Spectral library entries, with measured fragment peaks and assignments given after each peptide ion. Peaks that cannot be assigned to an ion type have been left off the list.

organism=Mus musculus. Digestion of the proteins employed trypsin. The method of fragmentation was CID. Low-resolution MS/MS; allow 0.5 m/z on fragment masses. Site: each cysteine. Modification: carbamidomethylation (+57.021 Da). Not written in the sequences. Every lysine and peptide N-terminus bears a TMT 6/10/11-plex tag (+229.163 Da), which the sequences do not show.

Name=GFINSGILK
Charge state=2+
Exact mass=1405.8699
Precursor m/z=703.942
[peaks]
[287.29, 99] = b1, [376.39, 515] = y1, [406.31, 179] = a2, [434.28, 317] = b2, [489.43, 519] = y2, [519.34, 124] = a3, [547.43, 432] = b3, [659.44, 335] = y4,
[661.32, 330] = b4, [695.26, 1000] = parent-H2O^2, [746.47, 318] = y5, [748.33, 205] = b5, [805.32, 162] = b6, [860.49, 537] = y6, [861.59, 70] = y6 iso1, [890.58, 97] = a7,
[918.51, 451] = b7, [973.68, 344] = y7, [1031.57, 444] = b8, [1032.65, 62] = b8 iso1, [1120.75, 115] = y8
Confidence: 0.99